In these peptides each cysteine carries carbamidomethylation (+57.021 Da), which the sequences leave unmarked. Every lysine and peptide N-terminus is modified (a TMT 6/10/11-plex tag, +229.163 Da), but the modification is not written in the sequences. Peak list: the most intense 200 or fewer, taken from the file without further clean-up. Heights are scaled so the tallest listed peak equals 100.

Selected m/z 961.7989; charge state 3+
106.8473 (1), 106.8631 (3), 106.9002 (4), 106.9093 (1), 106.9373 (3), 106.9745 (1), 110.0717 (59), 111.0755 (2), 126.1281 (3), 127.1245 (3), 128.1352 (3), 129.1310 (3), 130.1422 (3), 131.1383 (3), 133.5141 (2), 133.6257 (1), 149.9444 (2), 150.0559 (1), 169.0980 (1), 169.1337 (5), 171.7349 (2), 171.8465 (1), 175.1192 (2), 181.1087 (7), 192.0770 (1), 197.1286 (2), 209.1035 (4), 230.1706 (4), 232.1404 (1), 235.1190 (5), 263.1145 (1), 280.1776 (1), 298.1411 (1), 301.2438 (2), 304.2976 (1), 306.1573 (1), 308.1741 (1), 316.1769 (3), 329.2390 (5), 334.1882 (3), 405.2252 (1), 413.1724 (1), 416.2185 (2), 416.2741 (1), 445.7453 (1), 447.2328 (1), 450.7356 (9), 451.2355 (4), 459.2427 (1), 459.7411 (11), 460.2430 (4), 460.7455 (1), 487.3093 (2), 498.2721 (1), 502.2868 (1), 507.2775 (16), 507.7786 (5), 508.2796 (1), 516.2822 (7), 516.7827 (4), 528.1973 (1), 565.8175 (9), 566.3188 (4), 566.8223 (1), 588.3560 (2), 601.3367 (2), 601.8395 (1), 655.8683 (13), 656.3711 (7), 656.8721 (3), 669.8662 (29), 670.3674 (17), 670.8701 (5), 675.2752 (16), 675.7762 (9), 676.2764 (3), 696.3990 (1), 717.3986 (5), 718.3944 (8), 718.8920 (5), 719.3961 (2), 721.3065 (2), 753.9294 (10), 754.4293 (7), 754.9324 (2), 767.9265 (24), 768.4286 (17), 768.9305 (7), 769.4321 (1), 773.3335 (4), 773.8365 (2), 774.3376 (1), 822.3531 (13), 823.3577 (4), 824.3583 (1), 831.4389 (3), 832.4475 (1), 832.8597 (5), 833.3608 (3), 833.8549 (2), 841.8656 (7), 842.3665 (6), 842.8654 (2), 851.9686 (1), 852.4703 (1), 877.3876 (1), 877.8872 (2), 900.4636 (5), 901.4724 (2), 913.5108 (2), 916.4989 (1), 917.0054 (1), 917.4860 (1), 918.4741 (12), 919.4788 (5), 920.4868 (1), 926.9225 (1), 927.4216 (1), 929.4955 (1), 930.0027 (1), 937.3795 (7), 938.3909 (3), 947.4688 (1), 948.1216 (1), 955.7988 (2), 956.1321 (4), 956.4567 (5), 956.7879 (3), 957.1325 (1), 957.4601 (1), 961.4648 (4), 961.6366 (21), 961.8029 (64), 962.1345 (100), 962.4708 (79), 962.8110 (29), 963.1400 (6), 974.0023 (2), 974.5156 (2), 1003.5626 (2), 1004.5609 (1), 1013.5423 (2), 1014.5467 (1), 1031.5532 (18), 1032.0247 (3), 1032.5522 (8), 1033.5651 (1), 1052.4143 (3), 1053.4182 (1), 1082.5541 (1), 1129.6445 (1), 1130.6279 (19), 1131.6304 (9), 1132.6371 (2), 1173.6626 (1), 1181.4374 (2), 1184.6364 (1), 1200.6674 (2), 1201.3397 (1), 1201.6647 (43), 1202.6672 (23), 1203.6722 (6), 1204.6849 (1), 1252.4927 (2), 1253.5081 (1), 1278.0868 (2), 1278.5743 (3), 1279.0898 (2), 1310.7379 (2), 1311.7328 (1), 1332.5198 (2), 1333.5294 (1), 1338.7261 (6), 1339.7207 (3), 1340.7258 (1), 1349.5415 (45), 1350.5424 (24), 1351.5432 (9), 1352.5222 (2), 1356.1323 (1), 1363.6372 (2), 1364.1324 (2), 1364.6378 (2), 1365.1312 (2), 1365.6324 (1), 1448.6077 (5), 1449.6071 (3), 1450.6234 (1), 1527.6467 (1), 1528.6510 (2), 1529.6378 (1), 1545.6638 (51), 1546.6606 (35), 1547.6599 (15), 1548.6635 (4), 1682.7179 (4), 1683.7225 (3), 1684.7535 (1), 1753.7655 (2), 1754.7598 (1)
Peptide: VSATENSLVAHPVPAEDDTCNSQGR
Confidence: confident
Modified residues: only the fixed ones; Theoretical neutral mass: 2882.3668 Da; Precursor error: +2.8 ppm; Explained intensity: 81%; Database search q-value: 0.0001; Species: Rattus norvegicus; Measured neutral mass: 2882.375 Da; Order not fixed by the main ion series: C20-N21, S22-Q23
Assignments:
immonium H 110.0717
immonium H isotope 111.0755
reporter ion 126.1281
reporter ion 127.1245
reporter ion 128.1352
reporter ion 129.1310
reporter ion 130.1422
reporter ion 131.1383
internal PA 169.0980
internal PV-CO 169.1337
y1 175.1192
internal AH-CO 181.1087
internal PV 197.1286
internal AH 209.1035
tag ion 230.1706
y2 232.1404
internal HP 235.1190
internal PAE 298.1411
a1 301.2438
internal AHP 306.1573
internal VAH 308.1741
b1 329.2390
internal HPV 334.1882
internal VAHP 405.2252
b2 416.2741
y4 447.2328
b3 487.3093
internal PAEDD 528.1973
b4 588.3560
b11++ 669.8662
b11++ isotope 670.3674
b11++ 2nd isotope 670.8701
y12++ 675.2752
y12++ isotope 675.7762
y12++ 2nd isotope 676.2764
b5 717.3986
b12++ 718.3944
b12++ isotope 718.8920
b12++ 2nd isotope 719.3961
y6 721.3065
b13++ 767.9265
b13++ isotope 768.4286
b13++ 2nd isotope 768.9305
b13++ 3rd isotope 769.4321
y14++ 773.3335
y14++ isotope 773.8365
y14++ 2nd isotope 774.3376
y7 822.3531
y7 isotope 823.3577
y7 2nd isotope 824.3583
b6 831.4389
b6 isotope 832.4475
y15-H2O++ 832.8597
y15-H2O++ isotope 833.3608
y15-H2O++ 2nd isotope 833.8549
y15++ 841.8656
y15++ isotope 842.3665
y15++ 2nd isotope 842.8654
b15++ 851.9686
b15++ isotope 852.4703
y16++ 877.3876
y16++ isotope 877.8872
b7-H2O 900.4636
b7-H2O isotope 901.4724
b16++ 916.4989
b16++ isotope 917.0054
b7 918.4741
b7 isotope 919.4788
b7 2nd isotope 920.4868
y17++ 926.9225
y17++ isotope 927.4216
y8 937.3795
y8 isotope 938.3909
precursor-H2O+++ 955.7988
precursor-H2O+++ isotope 956.1321
precursor+++ 961.8029
precursor+++ isotope 962.1345
precursor+++ 2nd isotope 962.4708
precursor+++ 3rd isotope 962.8110
b17++ 974.0023
a8 1003.5626
a8 isotope 1004.5609
b8-H2O 1013.5423
b8-H2O isotope 1014.5467
b8 1031.5532
b8 isotope 1032.5522
y9 1052.4143
y9 isotope 1053.4182
b9 1130.6279
b9 isotope 1131.6304
b9 2nd isotope 1132.6371
a10 1173.6626
b10-NH3 1184.6364
b10 1201.6647
b10 isotope 1202.6672
b10 2nd isotope 1203.6722
b10 3rd isotope 1204.6849
y11 1252.4927
y24++ 1278.0868
a11 1310.7379
a11 isotope 1311.7328
y12-NH3 1332.5198
y12-NH3 isotope 1333.5294
b11 1338.7261
b11 isotope 1339.7207
b11 2nd isotope 1340.7258
y12 1349.5415
y12 isotope 1350.5424
y12 2nd isotope 1351.5432
y13 1448.6077
y13 isotope 1449.6071
y14-H2O 1527.6467
y14-NH3 1528.6510
y14 1545.6638
y14 isotope 1546.6606
y14 2nd isotope 1547.6599
y14 3rd isotope 1548.6635
y15 1682.7179
y15 isotope 1683.7225
y16 1753.7655
y16 isotope 1754.7598

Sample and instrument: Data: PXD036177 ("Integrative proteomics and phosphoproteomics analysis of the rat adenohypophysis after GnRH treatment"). The origin of the sample is Rattus norvegicus. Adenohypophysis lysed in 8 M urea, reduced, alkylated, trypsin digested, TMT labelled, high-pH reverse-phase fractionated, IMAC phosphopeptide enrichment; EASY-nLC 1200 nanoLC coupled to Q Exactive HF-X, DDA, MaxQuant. Experimental condition: material: adenohypophysis; multiplexed conditions: negative control and GnRH (gonadorelin) treated. Protease for the digest: trypsin. The peptide ions were fragmented by HCD.